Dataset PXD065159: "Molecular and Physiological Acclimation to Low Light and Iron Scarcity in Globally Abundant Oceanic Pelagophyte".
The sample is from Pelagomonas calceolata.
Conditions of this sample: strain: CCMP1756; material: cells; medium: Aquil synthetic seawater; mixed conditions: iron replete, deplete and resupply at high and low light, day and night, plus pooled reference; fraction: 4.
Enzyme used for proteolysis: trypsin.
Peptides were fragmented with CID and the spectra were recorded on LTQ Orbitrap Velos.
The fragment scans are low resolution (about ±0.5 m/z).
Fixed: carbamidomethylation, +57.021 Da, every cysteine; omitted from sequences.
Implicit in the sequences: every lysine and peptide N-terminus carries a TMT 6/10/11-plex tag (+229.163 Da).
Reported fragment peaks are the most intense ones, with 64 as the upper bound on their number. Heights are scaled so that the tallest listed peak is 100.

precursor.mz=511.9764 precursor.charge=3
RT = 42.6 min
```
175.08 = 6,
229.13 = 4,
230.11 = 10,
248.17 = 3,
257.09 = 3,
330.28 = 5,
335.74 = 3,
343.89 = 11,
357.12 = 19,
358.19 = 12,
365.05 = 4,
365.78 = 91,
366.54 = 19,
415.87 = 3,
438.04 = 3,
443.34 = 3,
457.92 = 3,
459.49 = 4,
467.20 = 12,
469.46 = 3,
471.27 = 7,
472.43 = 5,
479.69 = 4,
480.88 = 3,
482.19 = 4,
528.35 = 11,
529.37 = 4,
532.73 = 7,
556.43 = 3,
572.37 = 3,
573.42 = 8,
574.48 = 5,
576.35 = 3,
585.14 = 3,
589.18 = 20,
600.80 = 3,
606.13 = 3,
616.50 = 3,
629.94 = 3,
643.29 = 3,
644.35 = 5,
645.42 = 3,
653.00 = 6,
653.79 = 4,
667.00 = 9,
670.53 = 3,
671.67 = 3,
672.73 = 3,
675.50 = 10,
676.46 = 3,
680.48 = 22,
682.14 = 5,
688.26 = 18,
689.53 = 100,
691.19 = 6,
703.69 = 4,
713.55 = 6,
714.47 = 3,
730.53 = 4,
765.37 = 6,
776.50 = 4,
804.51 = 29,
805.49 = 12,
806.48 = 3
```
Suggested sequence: QIGFEPTKR
Est. probability: 99%
Runners-up: none
Modifications: only the fixed ones; Theoretical neutral mass: 1532.9081 Da; Precursor error: -0.4 ppm; Explained intensity: 37%; Backbone bonds with an ion: 6 of 8; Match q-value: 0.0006; Protein match: Uncharacterized protein (PCAL00307_LOCUS7782, A0A6S8T4P3); Protein's organism: Pelagomonas calceolata; Measured neutral mass: 1532.907 Da
Matched peaks:
| m/z | ion |
|---|---|
| 175.08 | y1 |
| 365.78 | y4^2 |
| 443.34 | a2 |
| 471.27 | b2 |
| 528.35 | b3 |
| 529.37 | b3 M+1 |
| 589.18 | y8^2 |
| 675.50 | b4 |
| 676.46 | b4 M+1 |
| 680.48 | b8^2 |
| 730.53 | y4 |
| 804.51 | b5 |
| 805.49 | b5 M+1 |